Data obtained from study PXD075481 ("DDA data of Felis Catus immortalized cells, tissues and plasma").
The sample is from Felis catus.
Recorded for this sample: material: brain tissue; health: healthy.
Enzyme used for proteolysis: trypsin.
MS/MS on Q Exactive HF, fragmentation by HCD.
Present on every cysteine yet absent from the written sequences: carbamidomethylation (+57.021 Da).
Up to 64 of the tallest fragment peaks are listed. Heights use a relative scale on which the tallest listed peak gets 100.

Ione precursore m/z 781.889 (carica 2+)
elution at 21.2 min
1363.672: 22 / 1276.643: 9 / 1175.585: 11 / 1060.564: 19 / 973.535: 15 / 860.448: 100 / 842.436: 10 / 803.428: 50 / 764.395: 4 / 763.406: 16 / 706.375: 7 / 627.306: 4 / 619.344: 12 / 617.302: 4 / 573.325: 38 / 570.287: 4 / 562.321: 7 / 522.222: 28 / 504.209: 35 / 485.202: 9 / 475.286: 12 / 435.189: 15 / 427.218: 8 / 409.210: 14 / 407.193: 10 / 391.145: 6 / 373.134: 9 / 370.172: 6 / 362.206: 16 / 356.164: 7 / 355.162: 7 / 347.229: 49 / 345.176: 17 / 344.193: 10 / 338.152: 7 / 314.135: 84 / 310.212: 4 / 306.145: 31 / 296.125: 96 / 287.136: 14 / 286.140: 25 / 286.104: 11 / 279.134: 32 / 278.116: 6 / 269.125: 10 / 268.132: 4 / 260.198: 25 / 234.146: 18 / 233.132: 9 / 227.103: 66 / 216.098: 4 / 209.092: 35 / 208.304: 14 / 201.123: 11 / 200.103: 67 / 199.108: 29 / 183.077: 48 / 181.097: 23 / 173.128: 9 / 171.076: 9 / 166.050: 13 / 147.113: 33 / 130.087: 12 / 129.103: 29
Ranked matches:
1) AQSTDSLGPSGSLQSK (99%)
Modifications: none; Formula: C63H107N19O27; Monoisotopic mass: 1561.7584 Da; Bond coverage: 14 of 15; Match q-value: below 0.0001; Protein: Rabaptin, RAB GTPase binding effector protein 1 (RABEP1, A0ABI7YL31); Measured neutral mass: 1561.763 Da; Order not shown by the fragments: A1-Q2
Assignments:
1363.672: 22 [y14] / 1276.643: 9 [y13] / 1175.585: 11 [y12] / 1060.564: 19 [y11] / 973.535: 15 [y10] / 860.448: 100 [y9] / 842.436: 10 [y9-H2O] / 803.428: 50 [y8] / 764.395: 4 [unassigned] / 763.406: 16 [unassigned] / 706.375: 7 [y7] / 627.306: 4 [unassigned] / 619.344: 12 [y6] / 617.302: 4 [unassigned] / 573.325: 38 [unassigned] / 570.287: 4 [int PSGSLQ] / 562.321: 7 [y5] / 522.222: 28 [unassigned] / 504.209: 35 [unassigned] / 485.202: 9 [b5-H2O] / 475.286: 12 [y4] / 435.189: 15 [unassigned] / 427.218: 8 [unassigned] / 409.210: 14 [unassigned] / 407.193: 10 [unassigned] / 391.145: 6 [int STDS] / 373.134: 9 [unassigned] / 370.172: 6 [b4-H2O] / 362.206: 16 [y3] / 356.164: 7 [unassigned] / 355.162: 7 [unassigned] / 347.229: 49 [unassigned] / 345.176: 17 [y3-NH3] / 344.193: 10 [y3-H2O] / 338.152: 7 [unassigned] / 314.135: 84 [unassigned] / 310.212: 4 [unassigned] / 306.145: 31 [unassigned] / 296.125: 96 [unassigned] / 287.136: 14 [b3] / 286.140: 25 [unassigned] / 286.104: 11 [unassigned] / 279.134: 32 [unassigned] / 278.116: 6 [unassigned] / 269.125: 10 [b3-H2O] / 268.132: 4 [unassigned] / 260.198: 25 [unassigned] / 234.146: 18 [y2] / 233.132: 9 [unassigned] / 227.103: 66 [unassigned] / 216.098: 4 [unassigned] / 209.092: 35 [unassigned] / 208.304: 14 [unassigned] / 201.123: 11 [unassigned] / 200.103: 67 [b2] / 199.108: 29 [unassigned] / 183.077: 48 [b2-NH3] / 181.097: 23 [unassigned] / 173.128: 9 [unassigned] / 171.076: 9 [unassigned] / 166.050: 13 [unassigned] / 147.113: 33 [y1] / 130.087: 12 [y1-NH3] / 129.103: 29 [y1-H2O]